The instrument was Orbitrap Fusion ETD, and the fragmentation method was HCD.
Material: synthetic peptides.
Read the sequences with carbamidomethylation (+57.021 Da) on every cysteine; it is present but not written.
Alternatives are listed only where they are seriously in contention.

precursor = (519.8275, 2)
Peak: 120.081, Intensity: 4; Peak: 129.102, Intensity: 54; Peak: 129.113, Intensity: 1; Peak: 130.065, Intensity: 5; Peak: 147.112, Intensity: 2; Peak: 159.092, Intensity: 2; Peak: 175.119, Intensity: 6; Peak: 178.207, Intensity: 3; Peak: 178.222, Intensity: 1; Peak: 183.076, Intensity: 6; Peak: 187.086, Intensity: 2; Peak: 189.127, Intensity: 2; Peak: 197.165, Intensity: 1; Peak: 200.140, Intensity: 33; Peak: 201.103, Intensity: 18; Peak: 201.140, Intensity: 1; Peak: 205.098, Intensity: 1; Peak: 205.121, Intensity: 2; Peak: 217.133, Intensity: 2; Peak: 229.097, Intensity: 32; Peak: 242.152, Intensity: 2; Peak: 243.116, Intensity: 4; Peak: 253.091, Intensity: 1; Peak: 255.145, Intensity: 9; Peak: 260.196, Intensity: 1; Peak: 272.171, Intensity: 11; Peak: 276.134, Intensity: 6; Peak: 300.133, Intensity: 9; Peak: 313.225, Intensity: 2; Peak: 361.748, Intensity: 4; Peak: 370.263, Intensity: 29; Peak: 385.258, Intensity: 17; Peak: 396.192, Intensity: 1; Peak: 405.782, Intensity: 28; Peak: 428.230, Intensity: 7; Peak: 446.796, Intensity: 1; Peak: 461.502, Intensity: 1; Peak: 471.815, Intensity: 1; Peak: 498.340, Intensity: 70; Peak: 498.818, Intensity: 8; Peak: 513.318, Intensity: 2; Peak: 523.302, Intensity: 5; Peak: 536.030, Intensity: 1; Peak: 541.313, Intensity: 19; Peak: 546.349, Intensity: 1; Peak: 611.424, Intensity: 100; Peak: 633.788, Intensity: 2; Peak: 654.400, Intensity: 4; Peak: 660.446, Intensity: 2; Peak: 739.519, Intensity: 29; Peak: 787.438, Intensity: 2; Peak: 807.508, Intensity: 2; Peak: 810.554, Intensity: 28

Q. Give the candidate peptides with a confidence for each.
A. [Acetyl]-WAKIILPR
Match confidence: 0.90

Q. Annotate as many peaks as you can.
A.
175.119,y1+ +R
272.171,y2+ +P
385.258,y3+ +L
498.340,y4+ +I
611.424,y5+ +I
739.519,y6+ +K
370.263,y6++
810.554,y7+ +A
405.782,y7++
229.097,b1+ +[Acetyl]-W
300.133,b2+ +A
428.230,b3+ +K
541.313,b4+ +I
654.400,b5+ +I
255.145,y2-NH3+
361.748,y6-NH3++
523.302,b4-H2O+
201.103,a1+
513.318,a4+
200.140,int. AK
313.225,int. AKI
129.113,imm(R)
159.092,imm(W)